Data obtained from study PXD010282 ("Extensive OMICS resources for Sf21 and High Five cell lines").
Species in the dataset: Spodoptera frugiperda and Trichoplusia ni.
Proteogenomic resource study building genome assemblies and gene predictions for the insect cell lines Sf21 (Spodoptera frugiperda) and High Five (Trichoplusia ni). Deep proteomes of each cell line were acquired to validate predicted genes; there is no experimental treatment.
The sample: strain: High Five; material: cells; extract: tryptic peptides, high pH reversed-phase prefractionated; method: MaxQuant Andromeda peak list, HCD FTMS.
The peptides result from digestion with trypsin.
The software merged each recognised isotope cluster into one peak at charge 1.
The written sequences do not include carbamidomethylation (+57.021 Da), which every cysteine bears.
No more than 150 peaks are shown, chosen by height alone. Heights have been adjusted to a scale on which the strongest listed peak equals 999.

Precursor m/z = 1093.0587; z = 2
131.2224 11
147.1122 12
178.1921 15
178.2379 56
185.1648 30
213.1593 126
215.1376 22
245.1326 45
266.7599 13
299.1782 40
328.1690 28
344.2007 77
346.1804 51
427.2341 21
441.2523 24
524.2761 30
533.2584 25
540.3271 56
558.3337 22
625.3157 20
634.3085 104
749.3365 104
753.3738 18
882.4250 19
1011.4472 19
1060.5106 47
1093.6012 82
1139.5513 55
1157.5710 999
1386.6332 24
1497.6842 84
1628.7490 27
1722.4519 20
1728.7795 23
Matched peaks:
y1 +K	147.1122
y5	533.2584
y6 +T	634.3085
y7 +D	749.3365
y10 +PTL	1060.5106
y11 +P	1157.5710
y13 +ND	1386.6332
b2 +VL	213.1593
b3 +M	344.2007
b5 +LT	558.3337
y11-18	1139.5513
y14-17	1497.6842
b5-18	540.3271
a2	185.1648
internal LT	215.1376
internal LM	245.1326
internal MLT-18	328.1690
internal MLT	346.1804
internal PPTLD	524.2761
internal PPTLDT	625.3157
Peptide: VLMLTLQNDPPTLDTGAEEK
ID confidence: 99%
PTMs: none; Theoretical neutral mass: 2184.0984 Da; Precursor mass error: +2.0 ppm; Bonds covered: 10 of 19; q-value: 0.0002; Residues whose order the peaks leave open: V1-L2, L4-T5, L6-Q7, N8-D9, P11-L13, G16-E19